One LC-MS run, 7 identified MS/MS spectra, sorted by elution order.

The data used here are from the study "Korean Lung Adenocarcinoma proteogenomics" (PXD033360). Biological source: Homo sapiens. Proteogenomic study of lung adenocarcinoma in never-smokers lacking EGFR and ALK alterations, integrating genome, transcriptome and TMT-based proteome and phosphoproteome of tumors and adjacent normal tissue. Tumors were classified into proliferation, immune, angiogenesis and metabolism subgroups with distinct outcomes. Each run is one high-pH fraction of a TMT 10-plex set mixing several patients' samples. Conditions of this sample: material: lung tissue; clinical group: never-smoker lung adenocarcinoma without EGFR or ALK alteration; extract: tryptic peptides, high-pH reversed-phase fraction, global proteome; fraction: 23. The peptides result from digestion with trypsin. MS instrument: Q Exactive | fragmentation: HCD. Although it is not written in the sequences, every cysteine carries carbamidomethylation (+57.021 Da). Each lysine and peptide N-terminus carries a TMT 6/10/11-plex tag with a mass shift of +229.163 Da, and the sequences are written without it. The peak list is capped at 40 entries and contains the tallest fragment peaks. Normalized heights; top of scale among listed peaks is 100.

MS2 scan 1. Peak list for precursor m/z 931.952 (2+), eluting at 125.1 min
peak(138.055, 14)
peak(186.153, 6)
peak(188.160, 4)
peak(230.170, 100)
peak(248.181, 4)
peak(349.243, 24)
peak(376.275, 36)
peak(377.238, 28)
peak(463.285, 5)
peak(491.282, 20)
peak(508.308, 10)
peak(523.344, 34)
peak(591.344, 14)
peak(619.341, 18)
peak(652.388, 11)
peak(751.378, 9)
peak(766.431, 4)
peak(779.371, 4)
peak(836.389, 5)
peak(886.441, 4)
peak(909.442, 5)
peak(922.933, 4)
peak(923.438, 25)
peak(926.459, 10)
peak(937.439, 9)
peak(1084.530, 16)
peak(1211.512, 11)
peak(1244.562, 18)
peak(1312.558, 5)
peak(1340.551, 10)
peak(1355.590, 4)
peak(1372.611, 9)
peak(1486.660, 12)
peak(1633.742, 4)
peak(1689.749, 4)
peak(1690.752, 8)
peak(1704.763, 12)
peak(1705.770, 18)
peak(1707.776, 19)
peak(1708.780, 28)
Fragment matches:
230.170 → cleaved tag
376.275 → y1
523.344 → y2
377.238 → b1
923.438 → parent-NH3++
349.243 → a1
491.282 → b2
619.341 → b3
1244.562 → y8
1084.530 → y7
591.344 → a3
1486.660 → y10
652.388 → y3
1211.512 → b8
926.459 → y5
1340.551 → b9
1372.611 → y9
937.439 → b6
751.378 → a4
909.442 → y5-NH3
836.389 → b5
1312.558 → a9
463.285 → a2
779.371 → b4
766.431 → y4
1355.590 → y9-NH3
Leading candidate: FNQCGTCNEFK
How sure: very high
Protein: Cathepsin Z (CTSZ, Q9UBR2)
Measured neutral mass: 1861.889 Da

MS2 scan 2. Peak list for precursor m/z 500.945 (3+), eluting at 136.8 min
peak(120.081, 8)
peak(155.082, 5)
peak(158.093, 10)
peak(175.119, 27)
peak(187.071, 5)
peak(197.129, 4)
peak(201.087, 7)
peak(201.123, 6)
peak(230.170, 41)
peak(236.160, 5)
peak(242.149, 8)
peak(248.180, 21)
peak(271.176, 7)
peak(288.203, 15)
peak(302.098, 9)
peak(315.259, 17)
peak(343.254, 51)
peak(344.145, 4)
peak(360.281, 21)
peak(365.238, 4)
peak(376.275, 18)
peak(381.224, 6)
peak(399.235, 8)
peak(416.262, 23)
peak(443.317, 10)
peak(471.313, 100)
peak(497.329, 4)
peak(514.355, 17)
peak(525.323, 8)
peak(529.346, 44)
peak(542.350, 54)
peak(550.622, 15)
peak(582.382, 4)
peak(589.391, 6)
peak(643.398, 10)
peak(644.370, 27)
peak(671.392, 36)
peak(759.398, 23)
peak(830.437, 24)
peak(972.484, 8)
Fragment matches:
471.313 → b2
542.350 → b3
343.254 → b1
529.346 → y4
230.170 → cleaved tag
671.392 → b4
644.370 → y5
175.119 → y1
830.437 → y7
759.398 → y6
416.262 → y3
514.355 → a3
315.259 → a1
288.203 → y2
643.398 → a4
158.093 → y1-NH3
443.317 → a2
302.098 → int. ADD
972.484 → b7
399.235 → y3-NH3
242.149 → int. LQ
525.323 → b3-NH3
271.176 → y2-NH3
201.087 → int. AE
187.071 → int. AD
344.145 → int. DDL
Leading candidate: LQAEADDLQIR
How sure: very high
Protein: Golgin subfamily A member 3 (GOLGA3, Q08378)
Measured neutral mass: 1499.813 Da

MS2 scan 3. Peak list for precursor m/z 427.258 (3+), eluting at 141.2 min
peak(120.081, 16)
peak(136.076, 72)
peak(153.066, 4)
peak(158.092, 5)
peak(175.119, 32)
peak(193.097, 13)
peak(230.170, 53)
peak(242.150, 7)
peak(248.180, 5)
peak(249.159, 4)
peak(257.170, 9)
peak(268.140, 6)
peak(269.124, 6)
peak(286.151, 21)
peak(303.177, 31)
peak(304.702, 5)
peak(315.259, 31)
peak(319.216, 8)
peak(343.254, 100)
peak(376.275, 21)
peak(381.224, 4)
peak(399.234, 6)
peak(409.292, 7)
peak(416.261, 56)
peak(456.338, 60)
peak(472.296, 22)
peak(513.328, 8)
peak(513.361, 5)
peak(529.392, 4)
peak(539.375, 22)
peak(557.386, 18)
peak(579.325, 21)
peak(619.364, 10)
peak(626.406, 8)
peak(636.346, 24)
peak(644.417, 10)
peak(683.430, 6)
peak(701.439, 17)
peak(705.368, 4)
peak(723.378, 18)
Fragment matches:
343.254 → b1
136.076 → Y immonium
456.338 → b2
416.261 → y3
230.170 → cleaved tag
175.119 → y1
303.177 → y2
315.259 → a1
636.346 → y5
539.375 → b3-H2O
579.325 → y4
286.151 → y2-NH3
557.386 → b3
723.378 → y6
701.439 → b5
644.417 → b4
626.406 → b4-H2O
242.150 → int. LQ
399.234 → y3-NH3
683.430 → b5-H2O
158.092 → y1-NH3
705.368 → y6-H2O
529.392 → a3
Leading candidate: LLTSGYLQR
How sure: very high
Protein: Ubiquitin thioesterase OTUB1 (OTUB1, Q96FW1)
Measured neutral mass: 1278.752 Da

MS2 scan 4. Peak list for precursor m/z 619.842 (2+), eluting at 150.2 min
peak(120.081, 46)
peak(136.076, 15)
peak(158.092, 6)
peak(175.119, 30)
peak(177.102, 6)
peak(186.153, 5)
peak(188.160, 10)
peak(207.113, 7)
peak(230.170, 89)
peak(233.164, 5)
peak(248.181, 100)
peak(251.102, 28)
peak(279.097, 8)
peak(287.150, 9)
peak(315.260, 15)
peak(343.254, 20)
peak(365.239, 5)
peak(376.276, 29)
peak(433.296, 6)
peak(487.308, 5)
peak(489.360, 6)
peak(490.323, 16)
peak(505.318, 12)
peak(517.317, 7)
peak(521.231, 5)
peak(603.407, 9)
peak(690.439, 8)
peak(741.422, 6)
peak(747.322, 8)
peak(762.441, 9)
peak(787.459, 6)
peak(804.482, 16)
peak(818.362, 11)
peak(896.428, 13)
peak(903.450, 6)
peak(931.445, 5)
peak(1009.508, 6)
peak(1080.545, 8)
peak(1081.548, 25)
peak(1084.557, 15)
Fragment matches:
230.170 → cleaved tag
120.081 → F immonium
175.119 → y1
343.254 → b1
490.323 → b2
804.482 → b5
315.260 → a1
896.428 → y7
603.407 → b3
690.439 → b4
158.092 → y1-NH3
787.459 → b5-NH3
Leading candidate: LFLSNMER
How sure: very high
Protein: Inositol monophosphatase 2 (IMPA2, O14732)
Measured neutral mass: 1237.669 Da

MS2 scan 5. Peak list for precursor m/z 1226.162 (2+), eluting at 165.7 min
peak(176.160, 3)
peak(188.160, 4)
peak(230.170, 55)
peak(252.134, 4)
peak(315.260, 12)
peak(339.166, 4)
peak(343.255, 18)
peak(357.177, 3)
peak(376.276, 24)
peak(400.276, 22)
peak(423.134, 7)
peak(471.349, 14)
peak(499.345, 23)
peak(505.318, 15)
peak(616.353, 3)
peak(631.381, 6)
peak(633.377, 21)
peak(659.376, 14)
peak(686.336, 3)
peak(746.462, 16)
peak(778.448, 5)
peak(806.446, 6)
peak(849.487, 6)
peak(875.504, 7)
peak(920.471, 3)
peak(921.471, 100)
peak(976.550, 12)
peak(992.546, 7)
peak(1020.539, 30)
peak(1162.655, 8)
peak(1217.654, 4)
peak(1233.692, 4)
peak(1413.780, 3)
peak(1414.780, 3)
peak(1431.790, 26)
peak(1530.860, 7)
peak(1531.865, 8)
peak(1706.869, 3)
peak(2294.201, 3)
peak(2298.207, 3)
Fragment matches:
921.471 → b6
230.170 → cleaved tag
1020.539 → b7
1431.790 → y11
376.276 → y1
499.345 → b3
400.276 → b2
633.377 → y3
343.255 → b1
746.462 → y4
505.318 → y2
659.376 → b4
471.349 → a3
315.260 → a1
976.550 → y6
1162.655 → y8
1531.865 → y12 13C
423.134 → int. CFD
992.546 → a7
1530.860 → y12
875.504 → y5
806.446 → b5
631.381 → a4
778.448 → a5
1233.692 → y9
1217.654 → parent-NH3++
357.177 → int. PTAS
1414.780 → y11-H2O 13C
1413.780 → y11-H2O
616.353 → y3-NH3
Leading candidate: LGVCFDVPTASVTEIQEK
How sure: very high
Protein: Nucleolar RNA helicase 2 (DDX21, Q9NR30)
Measured neutral mass: 2450.309 Da

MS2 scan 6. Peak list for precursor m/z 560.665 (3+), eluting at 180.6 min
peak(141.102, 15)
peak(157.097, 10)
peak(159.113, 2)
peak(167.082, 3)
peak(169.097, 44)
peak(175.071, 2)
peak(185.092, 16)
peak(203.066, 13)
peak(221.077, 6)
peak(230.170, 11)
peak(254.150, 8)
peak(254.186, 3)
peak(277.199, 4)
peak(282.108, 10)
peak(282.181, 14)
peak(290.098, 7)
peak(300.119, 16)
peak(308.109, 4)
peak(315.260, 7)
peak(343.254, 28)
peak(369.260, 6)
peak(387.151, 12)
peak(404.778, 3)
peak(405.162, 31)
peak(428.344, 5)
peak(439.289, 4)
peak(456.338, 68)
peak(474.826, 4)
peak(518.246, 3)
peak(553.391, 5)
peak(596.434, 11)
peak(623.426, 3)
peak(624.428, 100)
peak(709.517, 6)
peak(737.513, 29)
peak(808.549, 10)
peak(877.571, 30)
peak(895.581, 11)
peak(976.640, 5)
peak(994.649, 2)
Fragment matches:
624.428 → b4
456.338 → b2
169.097 → int. PA
405.162 → y4
877.571 → b7-H2O
737.513 → b5
343.254 → b1
300.119 → int. PSD
185.092 → int. PS
141.102 → int. PA-CO
282.181 → int. LPA
203.066 → y2-H2O
387.151 → y4-H2O
895.581 → b7
596.434 → a4
230.170 → cleaved tag
282.108 → int. PSD-H2O
808.549 → b6
157.097 → int. PS-CO
315.260 → a1
290.098 → y3-H2O
221.077 → y2
709.517 → a5
428.344 → a2
553.391 → b3
976.640 → b8-H2O
308.109 → y3
167.082 → int. PS-H2O
518.246 → y5
994.649 → b8
Leading candidate: LLPALASVPALPSDS
How sure: very high
Protein: Aminoacylase-1 (ACY1, Q03154)
Measured neutral mass: 1678.973 Da

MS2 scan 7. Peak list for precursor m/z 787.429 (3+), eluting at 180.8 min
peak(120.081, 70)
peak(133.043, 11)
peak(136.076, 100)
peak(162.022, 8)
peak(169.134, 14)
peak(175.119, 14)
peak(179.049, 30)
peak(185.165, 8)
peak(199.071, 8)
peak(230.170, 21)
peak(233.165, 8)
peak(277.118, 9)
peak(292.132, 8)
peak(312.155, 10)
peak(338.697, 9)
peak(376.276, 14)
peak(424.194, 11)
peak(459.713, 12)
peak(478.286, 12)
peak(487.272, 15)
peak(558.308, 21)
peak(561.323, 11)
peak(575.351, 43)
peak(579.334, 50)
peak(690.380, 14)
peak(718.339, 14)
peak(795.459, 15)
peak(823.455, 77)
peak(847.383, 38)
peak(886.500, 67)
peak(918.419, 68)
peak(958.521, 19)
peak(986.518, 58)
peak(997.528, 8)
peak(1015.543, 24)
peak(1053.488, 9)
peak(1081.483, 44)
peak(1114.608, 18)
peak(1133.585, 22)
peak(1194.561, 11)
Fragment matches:
136.076 → Y immonium
823.455 → b5
120.081 → F immonium
886.500 → y8
986.518 → b6
579.334 → b3
575.351 → y5
1015.543 → y9
1133.585 → b7
230.170 → cleaved tag
958.521 → a6
1114.608 → y10
795.459 → a5
690.380 → y6
175.119 → y1
478.286 → b2
561.323 → b3-H2O
312.155 → int. PVD
997.528 → y9-H2O
Leading candidate: TFTPFYFLVEPVDTLSVR
How sure: very high
Protein: Neogenin (NEO1, Q92859)
Measured neutral mass: 2359.265 Da